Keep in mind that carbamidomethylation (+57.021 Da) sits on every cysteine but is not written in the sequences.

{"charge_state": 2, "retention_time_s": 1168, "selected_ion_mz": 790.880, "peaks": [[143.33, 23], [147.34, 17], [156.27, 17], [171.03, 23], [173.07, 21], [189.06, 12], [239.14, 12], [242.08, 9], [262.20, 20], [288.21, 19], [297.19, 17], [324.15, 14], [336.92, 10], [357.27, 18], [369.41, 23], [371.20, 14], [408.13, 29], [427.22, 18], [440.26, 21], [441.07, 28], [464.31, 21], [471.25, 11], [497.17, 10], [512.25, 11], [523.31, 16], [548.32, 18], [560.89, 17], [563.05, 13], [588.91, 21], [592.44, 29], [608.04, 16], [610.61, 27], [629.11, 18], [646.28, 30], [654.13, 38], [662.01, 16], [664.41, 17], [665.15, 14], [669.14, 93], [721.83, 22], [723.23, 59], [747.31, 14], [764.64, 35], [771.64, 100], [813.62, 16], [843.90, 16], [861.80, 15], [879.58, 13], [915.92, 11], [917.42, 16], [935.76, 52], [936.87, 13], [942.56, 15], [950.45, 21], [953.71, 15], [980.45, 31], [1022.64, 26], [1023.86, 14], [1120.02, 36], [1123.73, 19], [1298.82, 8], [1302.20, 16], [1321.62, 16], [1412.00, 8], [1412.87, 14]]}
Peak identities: 143.33 -> a2, 171.03 -> b2, 242.08 -> b3, 262.20 -> y2, 440.26 -> b5-18, 464.31 -> y4, 592.44 -> y5, 646.28 -> b7, 764.64 -> y7, 935.76 -> y9, 936.87 -> y9 isotope, 1022.64 -> y10, 1123.73 -> y11
First choice: AVATDTSGNTAQTTSR (prob. 99%)
Mods: none; Chemical formula: C61H105N21O28; Matched intensity: 23%; Cleavages seen: 9 of 15

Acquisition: Digest: trypsin. For these spectra the fragmentation method was HCD. Fragment tolerance: 0.5 m/z.